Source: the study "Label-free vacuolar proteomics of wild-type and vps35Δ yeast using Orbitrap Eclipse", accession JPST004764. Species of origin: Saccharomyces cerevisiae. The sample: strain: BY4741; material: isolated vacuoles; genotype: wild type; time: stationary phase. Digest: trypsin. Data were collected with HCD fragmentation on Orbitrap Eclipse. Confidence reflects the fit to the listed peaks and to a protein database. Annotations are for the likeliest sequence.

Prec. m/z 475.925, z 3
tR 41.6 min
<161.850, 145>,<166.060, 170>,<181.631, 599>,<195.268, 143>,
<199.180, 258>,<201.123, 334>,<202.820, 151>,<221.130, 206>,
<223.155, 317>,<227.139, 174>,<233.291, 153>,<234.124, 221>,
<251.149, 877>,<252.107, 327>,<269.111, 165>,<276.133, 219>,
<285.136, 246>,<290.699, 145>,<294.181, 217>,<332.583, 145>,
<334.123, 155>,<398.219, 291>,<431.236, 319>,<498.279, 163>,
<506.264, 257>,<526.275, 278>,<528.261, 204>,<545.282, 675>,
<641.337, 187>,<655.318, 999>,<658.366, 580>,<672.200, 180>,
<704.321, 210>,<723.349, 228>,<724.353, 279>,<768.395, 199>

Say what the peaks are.
y2 +FK: 294.18
y3 +H: 431.24
y4 +N: 545.28
y5 +I: 658.37
b2 +LH: 251.15
b3 +F: 398.22
b4 +Q: 526.28
b5 +E: 655.32
b6 +L: 768.40
y4-NH3: 528.26
y5-NH3: 641.34
y8-NH3++: 506.26
a2: 223.16
a4: 498.28
int. NH: 252.11
int. FQ: 276.13
int. HF: 285.14

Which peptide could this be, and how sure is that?
1) LHFQELINHFK	almost certain

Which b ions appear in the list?
b2, b3, b4, b5 and b6.

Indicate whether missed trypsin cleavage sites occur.
No missed sites.

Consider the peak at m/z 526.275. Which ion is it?
m/z 526.275 is due to b4, that is, the first 4 residues (LHFQ), charge 1+.

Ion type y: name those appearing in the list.
y2, y3, y4 and y5.